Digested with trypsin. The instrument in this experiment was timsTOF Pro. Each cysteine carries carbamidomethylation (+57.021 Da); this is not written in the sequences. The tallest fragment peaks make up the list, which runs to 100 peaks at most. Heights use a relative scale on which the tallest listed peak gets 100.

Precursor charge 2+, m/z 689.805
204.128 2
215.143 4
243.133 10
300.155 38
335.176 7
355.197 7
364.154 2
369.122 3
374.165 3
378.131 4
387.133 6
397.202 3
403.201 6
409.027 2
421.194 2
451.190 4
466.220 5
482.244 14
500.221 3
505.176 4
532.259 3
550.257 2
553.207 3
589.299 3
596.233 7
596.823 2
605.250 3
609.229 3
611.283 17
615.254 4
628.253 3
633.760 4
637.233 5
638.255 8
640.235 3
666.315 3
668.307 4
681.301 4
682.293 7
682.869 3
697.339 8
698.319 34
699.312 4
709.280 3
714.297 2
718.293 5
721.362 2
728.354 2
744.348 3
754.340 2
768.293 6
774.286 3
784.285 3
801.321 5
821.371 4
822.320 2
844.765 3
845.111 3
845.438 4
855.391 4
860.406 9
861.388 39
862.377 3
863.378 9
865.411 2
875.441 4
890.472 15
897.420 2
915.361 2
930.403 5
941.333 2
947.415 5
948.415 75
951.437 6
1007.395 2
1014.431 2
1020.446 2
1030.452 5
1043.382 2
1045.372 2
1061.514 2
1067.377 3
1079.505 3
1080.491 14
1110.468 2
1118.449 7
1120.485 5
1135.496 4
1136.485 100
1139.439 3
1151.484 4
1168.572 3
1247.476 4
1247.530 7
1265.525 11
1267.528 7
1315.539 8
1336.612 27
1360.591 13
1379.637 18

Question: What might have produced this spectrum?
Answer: LEGMSYSQ(deam)FMGK
How sure: very high

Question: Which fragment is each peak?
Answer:
215.14,a2
243.13,b2
300.16,b3
335.18,y3
364.15,int SQ(deam)F
482.24,y4
500.22,b5-18
611.28,y5
681.30,b6
698.32,y6
861.39,y7
930.40,y8-18
948.42,y8
1118.45,y10-18
1136.49,y10
1247.53,y11-18
1265.53,y11